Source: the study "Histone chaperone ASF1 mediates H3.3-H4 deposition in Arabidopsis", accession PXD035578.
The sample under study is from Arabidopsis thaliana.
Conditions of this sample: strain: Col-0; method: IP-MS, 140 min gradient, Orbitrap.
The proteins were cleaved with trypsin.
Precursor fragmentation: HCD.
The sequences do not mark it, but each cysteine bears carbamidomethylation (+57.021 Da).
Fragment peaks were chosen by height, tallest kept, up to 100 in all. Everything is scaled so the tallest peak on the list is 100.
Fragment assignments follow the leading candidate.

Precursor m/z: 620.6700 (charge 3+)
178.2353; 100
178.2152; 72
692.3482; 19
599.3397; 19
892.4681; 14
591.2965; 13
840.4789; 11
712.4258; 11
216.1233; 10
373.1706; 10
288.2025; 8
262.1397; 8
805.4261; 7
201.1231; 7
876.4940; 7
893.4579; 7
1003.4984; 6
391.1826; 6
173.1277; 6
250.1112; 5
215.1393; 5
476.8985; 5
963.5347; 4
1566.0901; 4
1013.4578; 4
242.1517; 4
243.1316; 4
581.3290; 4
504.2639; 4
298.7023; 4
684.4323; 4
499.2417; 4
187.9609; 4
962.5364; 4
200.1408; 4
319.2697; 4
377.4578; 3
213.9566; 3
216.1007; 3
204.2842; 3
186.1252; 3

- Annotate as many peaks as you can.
  y_2 262.14
y_3 391.18
y_4 504.26
y_5 591.30
y_6 692.35
y_7 805.43
y_8 892.47
b_5 599.34
b_6 712.43
b_7 840.48
y_3-H2O 373.17
y_9-NH3 1003.50
b_5-H2O 581.33
a_6 684.43

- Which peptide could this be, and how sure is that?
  {"KLDLELQQSLTSLEDK": 0.99}

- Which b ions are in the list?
  b5, b6 and b7.

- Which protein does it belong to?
  Protein CROWDED NUCLEI 4 (CRWN4, Q9FLH0), residues 460 to 475; it is shared, with other genes numbering 5.

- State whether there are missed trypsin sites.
  1, located after K1.